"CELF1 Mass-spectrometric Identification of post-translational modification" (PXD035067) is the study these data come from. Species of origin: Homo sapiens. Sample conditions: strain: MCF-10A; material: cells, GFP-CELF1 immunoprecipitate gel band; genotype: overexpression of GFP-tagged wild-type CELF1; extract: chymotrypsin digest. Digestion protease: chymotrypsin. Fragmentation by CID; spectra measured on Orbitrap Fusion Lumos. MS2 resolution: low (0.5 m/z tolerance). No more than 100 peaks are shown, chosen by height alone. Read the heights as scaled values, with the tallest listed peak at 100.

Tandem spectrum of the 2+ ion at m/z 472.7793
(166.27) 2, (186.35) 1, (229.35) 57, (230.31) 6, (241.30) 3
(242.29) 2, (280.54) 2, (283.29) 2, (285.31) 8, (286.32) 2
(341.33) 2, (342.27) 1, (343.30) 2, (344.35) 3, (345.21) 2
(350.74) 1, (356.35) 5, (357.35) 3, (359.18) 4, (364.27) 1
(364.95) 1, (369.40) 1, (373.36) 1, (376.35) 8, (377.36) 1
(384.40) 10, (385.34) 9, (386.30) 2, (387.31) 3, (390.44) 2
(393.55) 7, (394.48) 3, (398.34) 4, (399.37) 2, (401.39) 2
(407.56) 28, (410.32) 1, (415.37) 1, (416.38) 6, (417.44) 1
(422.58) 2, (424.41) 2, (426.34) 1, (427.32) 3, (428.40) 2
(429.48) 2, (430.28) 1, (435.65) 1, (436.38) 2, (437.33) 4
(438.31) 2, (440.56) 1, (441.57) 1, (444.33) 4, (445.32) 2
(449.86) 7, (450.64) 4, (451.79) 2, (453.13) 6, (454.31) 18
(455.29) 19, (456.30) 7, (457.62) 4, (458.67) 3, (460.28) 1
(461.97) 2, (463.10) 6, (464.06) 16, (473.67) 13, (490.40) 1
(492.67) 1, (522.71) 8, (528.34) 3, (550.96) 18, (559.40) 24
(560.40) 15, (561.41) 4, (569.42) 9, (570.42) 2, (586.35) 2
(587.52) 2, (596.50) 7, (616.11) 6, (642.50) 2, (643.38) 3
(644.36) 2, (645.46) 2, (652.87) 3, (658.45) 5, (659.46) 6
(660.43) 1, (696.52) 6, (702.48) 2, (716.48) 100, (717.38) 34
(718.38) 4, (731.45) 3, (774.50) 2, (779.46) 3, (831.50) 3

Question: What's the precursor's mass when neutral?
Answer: It comes to 943.544 Da, via (m/z − 1.00728) × 2.

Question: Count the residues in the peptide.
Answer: It contains 8 residues.

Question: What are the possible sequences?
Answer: LGERLFPL
Match probability: 0.99

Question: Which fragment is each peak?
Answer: 229.35 [y2] | 376.35 [y3] | 377.36 [y3 iso1] | 407.56 [b7 2+ or y7-H2O 2+] | 464.06 [precursor-H2O 2+] | 569.42 [b5] | 570.42 [b5 iso1] | 716.48 [b6] | 717.38 [b6 iso1] | 831.50 [y7]

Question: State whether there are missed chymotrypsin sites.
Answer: 2 altogether: after L1 and L5.

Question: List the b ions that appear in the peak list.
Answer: b5 and b6.

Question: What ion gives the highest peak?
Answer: The m/z 716.48 peak is b6, meaning the first 6 residues (LGERLF), charge 1+.